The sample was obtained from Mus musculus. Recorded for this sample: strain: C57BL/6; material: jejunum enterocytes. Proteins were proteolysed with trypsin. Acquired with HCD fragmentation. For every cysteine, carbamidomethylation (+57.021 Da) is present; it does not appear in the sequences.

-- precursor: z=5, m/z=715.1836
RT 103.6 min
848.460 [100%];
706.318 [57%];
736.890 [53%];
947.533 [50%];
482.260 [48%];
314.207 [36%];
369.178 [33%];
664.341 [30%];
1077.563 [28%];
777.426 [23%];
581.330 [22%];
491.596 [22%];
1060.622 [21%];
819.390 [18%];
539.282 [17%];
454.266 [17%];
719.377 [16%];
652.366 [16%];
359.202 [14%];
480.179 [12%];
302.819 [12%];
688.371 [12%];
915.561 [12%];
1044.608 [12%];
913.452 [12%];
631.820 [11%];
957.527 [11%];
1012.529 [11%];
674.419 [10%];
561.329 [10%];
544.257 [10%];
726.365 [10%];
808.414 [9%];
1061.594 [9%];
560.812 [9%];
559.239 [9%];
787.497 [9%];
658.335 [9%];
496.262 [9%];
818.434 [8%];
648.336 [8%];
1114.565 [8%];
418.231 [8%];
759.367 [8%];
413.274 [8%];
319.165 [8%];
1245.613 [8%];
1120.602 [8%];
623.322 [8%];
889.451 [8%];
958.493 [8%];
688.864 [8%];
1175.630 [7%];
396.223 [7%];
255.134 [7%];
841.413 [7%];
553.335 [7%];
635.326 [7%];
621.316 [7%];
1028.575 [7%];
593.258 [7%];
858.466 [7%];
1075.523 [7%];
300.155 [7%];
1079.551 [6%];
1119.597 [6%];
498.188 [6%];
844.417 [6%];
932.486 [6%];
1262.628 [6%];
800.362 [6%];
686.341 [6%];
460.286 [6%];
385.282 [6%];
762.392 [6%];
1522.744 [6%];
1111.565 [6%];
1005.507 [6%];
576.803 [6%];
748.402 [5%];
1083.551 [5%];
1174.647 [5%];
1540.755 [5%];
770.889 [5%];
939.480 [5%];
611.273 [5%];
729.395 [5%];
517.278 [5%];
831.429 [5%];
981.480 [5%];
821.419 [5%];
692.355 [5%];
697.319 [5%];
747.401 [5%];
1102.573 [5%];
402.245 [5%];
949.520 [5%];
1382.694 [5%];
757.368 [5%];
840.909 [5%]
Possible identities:
1. SLLVPSDFLSVHLSWLSAFPLGQPFSLHHPSR	90%
Formula: C169H251N43O43 | Theoretical neutral mass: 3570.8776 Da | Mass error: +1.1 ppm | Explained intensity: 21% | Cleavages seen: 10 of 31 | Source protein: Cell cycle and apoptosis regulator protein 2 (Ccar2, Q8VDP4) | Position in protein: 249-280 | Order taken from the database: S1-L3, P5-S14, W15-L16, S17-F19, G22-Q23, P24-H28, P30-R32
Matched peaks: b3 at 314.207 | y3 at 359.202 | a4 at 385.282 | internal PLGQ at 396.223 | b4 at 413.274 | y13³⁺ at 491.596 | y4 at 496.262 | y9²⁺ at 539.282 | y11²⁺ at 631.820 | y12²⁺ at 688.371 | y13²⁺ at 736.890 | b14²⁺ at 748.402 | y16²⁺ at 889.451 | b17-H2O²⁺ at 932.486 | y9 at 1077.563 | y11-NH3 at 1245.613 | y11 at 1262.628